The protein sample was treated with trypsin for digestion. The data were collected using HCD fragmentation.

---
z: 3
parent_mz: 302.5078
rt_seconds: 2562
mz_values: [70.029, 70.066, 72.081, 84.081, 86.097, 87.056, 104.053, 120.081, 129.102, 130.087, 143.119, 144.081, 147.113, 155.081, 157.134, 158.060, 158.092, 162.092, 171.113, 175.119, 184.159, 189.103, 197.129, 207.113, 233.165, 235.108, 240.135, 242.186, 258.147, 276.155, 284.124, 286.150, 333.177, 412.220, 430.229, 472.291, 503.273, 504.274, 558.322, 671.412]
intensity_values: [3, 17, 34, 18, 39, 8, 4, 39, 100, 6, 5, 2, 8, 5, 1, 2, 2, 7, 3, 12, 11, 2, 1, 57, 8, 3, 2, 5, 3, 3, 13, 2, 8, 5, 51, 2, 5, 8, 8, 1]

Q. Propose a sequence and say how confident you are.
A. SFLKPGEK
Estimated confidence: probable, 90%

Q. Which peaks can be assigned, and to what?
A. 129.102 [y1-H2O]; 207.113 [a2]; 430.229 [y4]; 86.097 [imm L/I]; 120.081 [imm F]; 84.081 [imm K-NH3]; 70.066 [imm P]; 284.124 [internal-PGE]; 333.177 [y3]; 147.113 [y1]; 558.322 [y5]; 130.087 [y1-NH3]; 155.081 [internal-PG]; 412.220 [y4-H2O]; 242.186 [internal-LK]; 258.147 [y2-H2O]; 276.155 [y2]; 235.108 [b2]; 671.412 [y6]

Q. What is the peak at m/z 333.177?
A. For m/z 333.177, the assignment is y3: the last 3 residues (GEK), charge 1+.